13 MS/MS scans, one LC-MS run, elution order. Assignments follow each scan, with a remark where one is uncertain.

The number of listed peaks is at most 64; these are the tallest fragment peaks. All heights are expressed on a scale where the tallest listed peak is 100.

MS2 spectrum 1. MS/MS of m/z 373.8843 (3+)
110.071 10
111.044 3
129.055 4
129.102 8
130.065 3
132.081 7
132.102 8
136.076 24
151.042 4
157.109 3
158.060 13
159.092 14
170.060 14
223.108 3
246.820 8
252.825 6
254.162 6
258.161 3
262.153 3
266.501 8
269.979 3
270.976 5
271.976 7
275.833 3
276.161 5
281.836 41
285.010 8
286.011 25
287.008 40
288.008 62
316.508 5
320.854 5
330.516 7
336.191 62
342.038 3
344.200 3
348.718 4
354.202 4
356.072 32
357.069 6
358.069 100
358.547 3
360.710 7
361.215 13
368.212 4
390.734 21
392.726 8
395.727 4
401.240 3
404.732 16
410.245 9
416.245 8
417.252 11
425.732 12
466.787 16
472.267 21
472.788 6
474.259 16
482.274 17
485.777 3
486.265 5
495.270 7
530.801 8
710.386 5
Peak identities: Imm-Y 136.076; y8++ 482.274; b7-NH3++ 404.732; b6-NH3++ 361.215; y1 132.102; b2 254.162; b8-NH3++ 486.265; y6 710.386; p-NH3+++ 368.212; b8-H2O++ 485.777
Possible sequences:
  RPRATRSYL, fair, 70%

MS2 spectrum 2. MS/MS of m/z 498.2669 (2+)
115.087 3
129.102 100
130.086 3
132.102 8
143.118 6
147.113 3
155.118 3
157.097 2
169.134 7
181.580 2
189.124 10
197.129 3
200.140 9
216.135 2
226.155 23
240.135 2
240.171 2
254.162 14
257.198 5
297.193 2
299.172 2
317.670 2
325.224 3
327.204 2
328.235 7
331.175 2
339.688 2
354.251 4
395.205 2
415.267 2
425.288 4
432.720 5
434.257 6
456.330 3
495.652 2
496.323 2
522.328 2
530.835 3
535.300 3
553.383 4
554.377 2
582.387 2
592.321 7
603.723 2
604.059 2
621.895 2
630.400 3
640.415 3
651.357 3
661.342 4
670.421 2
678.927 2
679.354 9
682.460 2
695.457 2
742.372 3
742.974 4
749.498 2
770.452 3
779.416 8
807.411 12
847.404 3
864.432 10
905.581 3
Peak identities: b2 254.162; b8 807.411; y2 189.124; b9 864.432; b7 679.354; y1 132.102; a8 779.416; b6 592.321; b9++ 432.720; b7-H2O 661.342; b5 535.300; b9-NH3 847.404; a7 651.357; y8 742.372; y3-H2O 299.172; b7-H2O++ 331.175; b8-H2O++ 395.205
Possible sequences:
  RPPPSGSQGL, firm, 99%
Species: Homo sapiens

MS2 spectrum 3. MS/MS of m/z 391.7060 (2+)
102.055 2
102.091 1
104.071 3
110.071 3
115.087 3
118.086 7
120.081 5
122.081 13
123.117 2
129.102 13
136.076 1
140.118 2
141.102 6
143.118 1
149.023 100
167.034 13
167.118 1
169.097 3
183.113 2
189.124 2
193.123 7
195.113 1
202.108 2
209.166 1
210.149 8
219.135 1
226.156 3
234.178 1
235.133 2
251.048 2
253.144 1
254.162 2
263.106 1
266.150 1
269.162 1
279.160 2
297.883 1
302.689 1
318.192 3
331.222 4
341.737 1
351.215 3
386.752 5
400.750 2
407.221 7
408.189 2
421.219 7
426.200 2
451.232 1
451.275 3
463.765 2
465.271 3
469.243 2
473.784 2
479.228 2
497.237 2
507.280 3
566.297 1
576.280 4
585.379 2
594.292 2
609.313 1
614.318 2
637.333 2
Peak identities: a2 141.102; b6-H2O 576.280; b2 169.097; a5 469.243; b6 594.292; y2 189.124; b4-H2O 408.189; b5 497.237; y6 614.318; b5-H2O 479.228; b4 426.200; Imm-E 102.055; a6 566.297; a3 269.162
Possible sequences:
  PAQEAPVA, tentative, 45%

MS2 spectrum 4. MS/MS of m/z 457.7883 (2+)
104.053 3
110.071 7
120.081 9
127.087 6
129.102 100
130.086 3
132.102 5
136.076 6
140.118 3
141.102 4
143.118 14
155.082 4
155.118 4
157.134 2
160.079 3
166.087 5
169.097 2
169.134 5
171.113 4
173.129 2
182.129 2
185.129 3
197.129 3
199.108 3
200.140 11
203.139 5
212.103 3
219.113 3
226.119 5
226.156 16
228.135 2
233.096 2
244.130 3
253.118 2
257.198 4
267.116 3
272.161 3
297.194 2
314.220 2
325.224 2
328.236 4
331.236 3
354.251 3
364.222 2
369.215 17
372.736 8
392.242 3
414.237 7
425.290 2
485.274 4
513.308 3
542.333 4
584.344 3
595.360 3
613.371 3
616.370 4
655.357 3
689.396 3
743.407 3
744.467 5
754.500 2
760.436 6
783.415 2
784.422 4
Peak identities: a2 143.118; y7++ 372.736; b4 414.237; y2 203.139; y1 132.102; y7 744.467; y6 616.370; b2 171.113; b6 584.344; b8++ 392.242; y2-H2O 185.129; b5 513.308; b4-NH3++ 199.108; y3 331.236; y7-NH3++ 364.222
Possible sequences:
  AVKDVAKAL, firm, 99%
Species: Homo sapiens

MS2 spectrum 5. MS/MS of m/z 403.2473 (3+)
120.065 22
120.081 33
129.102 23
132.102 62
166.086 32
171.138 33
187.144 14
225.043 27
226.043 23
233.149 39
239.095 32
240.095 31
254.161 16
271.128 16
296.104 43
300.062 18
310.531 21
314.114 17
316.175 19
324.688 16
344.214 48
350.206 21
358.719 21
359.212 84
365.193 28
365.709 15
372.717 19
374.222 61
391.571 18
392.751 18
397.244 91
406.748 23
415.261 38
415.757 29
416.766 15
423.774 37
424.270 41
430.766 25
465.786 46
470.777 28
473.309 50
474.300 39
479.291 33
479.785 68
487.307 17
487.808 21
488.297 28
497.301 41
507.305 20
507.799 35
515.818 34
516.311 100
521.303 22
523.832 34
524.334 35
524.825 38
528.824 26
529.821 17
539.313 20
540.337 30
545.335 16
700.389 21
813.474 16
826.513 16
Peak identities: p-H2O+++ 397.244; b6-NH3++ 359.212; b8-NH3++ 479.785; y1 132.102; b7++ 424.270; y2 233.149; b7-H2O++ 415.261; b8-H2O++ 479.291; y9++ 540.337; b7-NH3++ 415.757; b8++ 488.297; b3-NH3 365.193; b6-H2O++ 358.719; y7 826.513
Possible sequences:
  QPRPVRIQTL, good, 95%
Species: Homo sapiens

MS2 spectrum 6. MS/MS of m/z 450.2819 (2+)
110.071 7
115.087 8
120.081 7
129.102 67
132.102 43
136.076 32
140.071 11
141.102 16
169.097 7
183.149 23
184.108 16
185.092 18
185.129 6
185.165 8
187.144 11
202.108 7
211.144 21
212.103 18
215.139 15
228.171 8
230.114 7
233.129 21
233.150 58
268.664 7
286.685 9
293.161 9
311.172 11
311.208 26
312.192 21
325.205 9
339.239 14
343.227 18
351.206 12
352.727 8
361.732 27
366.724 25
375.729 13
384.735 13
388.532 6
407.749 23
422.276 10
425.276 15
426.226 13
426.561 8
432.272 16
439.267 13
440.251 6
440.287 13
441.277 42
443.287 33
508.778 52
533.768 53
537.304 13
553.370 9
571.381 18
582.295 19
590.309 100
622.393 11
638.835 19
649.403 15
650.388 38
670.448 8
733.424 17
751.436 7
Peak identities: y2 233.150; y1 132.102; p-H2O++ 441.277; b6-NH3 650.388; y4 443.287; internal-PLT 312.192; b2-H2O 212.103; y5 571.381; y2-H2O 215.139; b6-H2O 649.403; y4-H2O 425.276; internal-KPL 339.239; b4-H2O 439.267; b7-H2O++ 375.729; b5-NH3 537.304; internal-KPLT 440.287; b7++ 384.735; b3-H2O 311.172; y5-H2O 553.370; b6-H2O++ 325.205; y6 670.448; b5-H2O++ 268.664; b2 230.114; b7-NH3 751.436; b4-NH3 440.251
Possible sequences:
  QTVKPLTL, firm, 99%
Species: Homo sapiens

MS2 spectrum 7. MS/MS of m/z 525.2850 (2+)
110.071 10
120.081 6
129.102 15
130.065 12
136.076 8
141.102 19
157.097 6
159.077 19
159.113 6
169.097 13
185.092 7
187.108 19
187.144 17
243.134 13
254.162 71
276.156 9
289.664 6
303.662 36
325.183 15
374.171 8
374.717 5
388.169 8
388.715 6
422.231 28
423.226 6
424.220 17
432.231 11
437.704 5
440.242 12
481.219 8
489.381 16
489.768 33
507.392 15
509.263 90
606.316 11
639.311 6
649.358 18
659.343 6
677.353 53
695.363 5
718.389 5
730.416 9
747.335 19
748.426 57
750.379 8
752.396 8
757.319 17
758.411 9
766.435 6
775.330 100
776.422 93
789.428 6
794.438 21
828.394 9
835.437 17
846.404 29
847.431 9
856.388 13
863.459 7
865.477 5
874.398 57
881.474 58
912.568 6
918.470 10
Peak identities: y7 881.474; y8++ 489.768; y6 794.438; a2 141.102; y2-H2O 243.134; b2 169.097; y7-H2O++ 432.231; b8 918.470; Imm-Y 136.076; y7-H2O 863.459; b7 789.428; y6-H2O++ 388.715; internal-PSYRTL 718.389
Possible sequences:
  APSYRTLEL, good, 95%
Species: Homo sapiens

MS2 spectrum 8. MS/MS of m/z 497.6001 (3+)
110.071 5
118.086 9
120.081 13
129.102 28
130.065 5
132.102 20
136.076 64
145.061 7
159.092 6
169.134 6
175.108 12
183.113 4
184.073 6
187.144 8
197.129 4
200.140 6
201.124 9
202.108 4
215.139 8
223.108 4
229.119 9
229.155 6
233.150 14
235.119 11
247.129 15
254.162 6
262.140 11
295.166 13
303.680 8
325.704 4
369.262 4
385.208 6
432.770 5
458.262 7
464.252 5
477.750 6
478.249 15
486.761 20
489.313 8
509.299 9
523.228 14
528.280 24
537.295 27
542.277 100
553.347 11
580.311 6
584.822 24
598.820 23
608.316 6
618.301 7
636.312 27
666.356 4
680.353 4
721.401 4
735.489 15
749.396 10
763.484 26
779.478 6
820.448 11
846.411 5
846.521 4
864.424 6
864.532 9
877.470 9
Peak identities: b9++ 542.277; Imm-Y 136.076; b10++ 598.820; y1 132.102; b8++ 478.249; y2 295.166; Imm-W 159.092; b7++ 385.208; b2 254.162; b11++ 680.353
Possible sequences:
  RPRSNSAWQIYL, good, 95%
Species: Homo sapiens

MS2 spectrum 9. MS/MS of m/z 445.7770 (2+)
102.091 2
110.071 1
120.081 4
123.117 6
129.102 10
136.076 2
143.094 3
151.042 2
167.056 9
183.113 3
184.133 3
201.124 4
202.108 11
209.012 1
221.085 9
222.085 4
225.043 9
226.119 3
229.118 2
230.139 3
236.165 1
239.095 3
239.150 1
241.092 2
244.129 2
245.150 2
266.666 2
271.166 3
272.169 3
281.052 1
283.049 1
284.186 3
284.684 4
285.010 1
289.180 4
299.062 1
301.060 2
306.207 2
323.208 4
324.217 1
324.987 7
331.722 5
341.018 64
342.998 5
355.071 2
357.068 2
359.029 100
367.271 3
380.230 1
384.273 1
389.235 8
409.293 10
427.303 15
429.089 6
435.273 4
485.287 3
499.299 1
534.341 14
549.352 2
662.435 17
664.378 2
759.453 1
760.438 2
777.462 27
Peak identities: no ion series assigned
Possible sequences: unknown

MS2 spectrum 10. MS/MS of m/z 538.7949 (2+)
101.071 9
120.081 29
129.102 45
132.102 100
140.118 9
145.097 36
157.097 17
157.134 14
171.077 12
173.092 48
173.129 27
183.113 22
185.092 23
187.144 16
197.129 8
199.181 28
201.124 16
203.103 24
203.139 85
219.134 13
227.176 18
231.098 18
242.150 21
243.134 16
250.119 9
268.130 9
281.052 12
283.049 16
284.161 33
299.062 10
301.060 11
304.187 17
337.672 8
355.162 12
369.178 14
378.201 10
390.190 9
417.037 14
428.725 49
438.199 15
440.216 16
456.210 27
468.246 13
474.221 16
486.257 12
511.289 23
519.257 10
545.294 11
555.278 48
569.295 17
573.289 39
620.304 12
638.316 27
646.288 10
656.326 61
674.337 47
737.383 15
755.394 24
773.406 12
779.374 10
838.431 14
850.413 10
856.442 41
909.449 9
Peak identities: y1 132.102; y2 203.139; b7-H2O 656.326; b6-H2O 555.278; b7 674.337; b9-H2O 856.442; b6 573.289; b5-H2O 456.210; b8-H2O 755.394; b2 185.092; a2 157.097; y3 304.187; b5 474.221; b8 773.406; b4-H2O 355.162; internal-PSTTV 486.257; a6 545.294
Possible sequences:
  SPSTTVTVTAL, firm, 98%
Species: Homo sapiens

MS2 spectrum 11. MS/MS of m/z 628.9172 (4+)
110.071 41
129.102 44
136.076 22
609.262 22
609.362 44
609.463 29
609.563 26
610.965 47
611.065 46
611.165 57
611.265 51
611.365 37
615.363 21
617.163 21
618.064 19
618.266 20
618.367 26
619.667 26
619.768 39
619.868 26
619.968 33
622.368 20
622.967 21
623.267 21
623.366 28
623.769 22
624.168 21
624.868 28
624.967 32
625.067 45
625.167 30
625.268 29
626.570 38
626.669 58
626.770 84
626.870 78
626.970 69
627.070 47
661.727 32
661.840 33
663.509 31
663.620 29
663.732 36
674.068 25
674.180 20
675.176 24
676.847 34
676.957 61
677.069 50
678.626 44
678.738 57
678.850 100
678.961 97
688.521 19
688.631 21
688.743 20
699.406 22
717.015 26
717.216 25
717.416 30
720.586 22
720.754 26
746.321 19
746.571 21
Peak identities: no ion series assigned
Possible sequences: unidentified

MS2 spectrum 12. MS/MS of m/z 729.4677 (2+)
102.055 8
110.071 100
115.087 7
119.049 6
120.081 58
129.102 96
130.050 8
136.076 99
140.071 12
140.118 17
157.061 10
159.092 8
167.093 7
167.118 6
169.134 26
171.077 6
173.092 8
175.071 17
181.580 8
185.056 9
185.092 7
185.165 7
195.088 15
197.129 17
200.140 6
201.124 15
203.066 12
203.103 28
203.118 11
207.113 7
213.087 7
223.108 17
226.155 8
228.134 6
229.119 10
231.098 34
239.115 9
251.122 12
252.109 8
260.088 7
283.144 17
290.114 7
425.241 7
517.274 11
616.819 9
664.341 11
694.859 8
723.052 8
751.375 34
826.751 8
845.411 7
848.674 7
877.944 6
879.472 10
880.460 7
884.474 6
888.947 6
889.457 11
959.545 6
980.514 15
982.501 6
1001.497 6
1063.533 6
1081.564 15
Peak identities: no ion series assigned
Possible sequences: not identified

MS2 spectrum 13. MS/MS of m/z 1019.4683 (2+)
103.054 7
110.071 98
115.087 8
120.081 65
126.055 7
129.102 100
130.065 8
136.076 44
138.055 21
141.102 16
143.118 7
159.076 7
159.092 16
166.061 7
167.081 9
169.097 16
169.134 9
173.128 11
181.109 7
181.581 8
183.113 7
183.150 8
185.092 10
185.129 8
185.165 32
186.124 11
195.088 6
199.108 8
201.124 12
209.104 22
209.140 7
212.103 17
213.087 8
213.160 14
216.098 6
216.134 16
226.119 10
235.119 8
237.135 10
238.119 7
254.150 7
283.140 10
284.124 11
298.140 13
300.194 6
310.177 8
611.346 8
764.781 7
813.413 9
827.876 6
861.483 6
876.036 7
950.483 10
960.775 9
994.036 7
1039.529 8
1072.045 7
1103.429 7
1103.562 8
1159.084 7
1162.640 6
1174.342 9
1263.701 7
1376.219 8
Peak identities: no ion series assigned
Possible sequences: no confident match

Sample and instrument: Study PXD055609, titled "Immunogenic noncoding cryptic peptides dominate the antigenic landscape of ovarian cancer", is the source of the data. Origin (species): Homo sapiens. Conditions of this sample: clinical group: metastatic ovarian cancer; extract: HLA class I immunopeptidome. The samples were not digested with a protease. Tandem mass spectra were obtained on Orbitrap Eclipse by means of HCD fragmentation.